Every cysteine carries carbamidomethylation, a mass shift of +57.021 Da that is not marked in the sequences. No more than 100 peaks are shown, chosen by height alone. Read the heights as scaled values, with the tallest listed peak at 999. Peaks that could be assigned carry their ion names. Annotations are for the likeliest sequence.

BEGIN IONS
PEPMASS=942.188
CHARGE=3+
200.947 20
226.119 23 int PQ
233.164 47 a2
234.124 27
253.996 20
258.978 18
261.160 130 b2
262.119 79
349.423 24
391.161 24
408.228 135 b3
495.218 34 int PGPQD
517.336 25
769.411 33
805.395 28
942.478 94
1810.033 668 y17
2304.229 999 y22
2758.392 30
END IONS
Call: FLFIPGPQDPGPGNILPRPPIPESLR, probability 60%
Neutral mass: 2823.542 Da

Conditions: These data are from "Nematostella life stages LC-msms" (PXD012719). The analysed material came from Nematostella vectensis. The enzyme used for digestion was trypsin. Instrument used: Q Exactive. Charge deconvolution was applied to those fragments whose charge was readable.